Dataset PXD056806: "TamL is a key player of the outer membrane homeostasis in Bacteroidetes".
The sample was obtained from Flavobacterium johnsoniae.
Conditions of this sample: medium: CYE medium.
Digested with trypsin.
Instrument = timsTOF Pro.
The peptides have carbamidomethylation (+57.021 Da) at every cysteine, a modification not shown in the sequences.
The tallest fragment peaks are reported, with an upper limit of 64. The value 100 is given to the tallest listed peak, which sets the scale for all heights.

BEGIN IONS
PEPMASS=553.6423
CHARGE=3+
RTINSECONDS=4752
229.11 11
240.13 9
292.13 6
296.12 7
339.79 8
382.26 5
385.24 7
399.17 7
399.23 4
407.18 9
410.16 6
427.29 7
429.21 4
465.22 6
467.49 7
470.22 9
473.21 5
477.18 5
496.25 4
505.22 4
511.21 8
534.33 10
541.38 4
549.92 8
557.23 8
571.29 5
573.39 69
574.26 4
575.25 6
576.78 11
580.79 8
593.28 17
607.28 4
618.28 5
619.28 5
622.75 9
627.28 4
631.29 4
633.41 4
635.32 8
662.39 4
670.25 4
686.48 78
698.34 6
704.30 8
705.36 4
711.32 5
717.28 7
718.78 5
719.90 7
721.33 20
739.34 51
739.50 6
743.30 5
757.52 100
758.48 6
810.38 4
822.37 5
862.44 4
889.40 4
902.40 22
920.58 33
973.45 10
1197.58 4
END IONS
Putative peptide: GKYDQFYALSLILK
How sure: high
PTMs: none | Precursor mass error: -1.7 ppm | Explained intensity: 58% | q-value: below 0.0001 | Protein match: Susd and RagB outer membrane lipoprotein (SAMN05444388_10227, A0A1M5IBB6) | Position in protein: 128-141 | Organism: Flavobacterium johnsoniae | Observed mass: 1657.905 Da | Residues the ladder does not order: G1-Q5, S10-K14
Fragment assignments:
427.29 → LSLI internal
534.33 → y9++
573.39 → y5+
574.26 → b5-H2O+
575.25 → b5-NH3+
635.32 → b11-NH3++
686.48 → y6+
721.33 → b6-H2O+
739.34 → b6+
739.50 → y7-H2O+
757.52 → y7+
902.40 → b7+
920.58 → y8+
973.45 → b8+